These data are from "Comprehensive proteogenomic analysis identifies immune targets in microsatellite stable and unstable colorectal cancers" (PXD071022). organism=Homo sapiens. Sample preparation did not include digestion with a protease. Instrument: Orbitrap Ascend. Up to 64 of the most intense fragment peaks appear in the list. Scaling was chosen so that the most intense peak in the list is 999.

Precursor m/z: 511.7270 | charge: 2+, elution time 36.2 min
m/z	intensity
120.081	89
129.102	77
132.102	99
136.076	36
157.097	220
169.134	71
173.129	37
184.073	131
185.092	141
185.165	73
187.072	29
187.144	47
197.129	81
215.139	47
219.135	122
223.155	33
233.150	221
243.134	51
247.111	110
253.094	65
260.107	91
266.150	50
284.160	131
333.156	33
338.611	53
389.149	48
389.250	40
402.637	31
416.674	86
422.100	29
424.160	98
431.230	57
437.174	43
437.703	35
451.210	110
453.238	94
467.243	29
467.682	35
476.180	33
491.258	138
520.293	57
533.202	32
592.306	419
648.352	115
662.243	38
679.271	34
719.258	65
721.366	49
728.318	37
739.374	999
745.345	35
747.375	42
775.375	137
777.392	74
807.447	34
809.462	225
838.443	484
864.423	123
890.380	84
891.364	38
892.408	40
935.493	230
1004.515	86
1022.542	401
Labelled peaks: y1 +I (132.102), y2 +T (233.150), b2 +MQ (260.107), b3 +E (389.149), b4 +S (476.180), b5 +G (533.202), b6 +E (662.243), y2-H2O (215.139)
Putative peptide: MQESGEQTI, 90%
Mods: none
Monoisotopic mass: 1021.4386 Da
Explained intensity: 9%
Cleavages seen: 7 of 8
Neutral mass: 1021.439 Da
Likely interfering peptide: ASSEQMRTL (2+, m/z 511.75): y3 (389.250), y4 (520.293), y5 (648.352), y6 (777.392), y7 (864.423)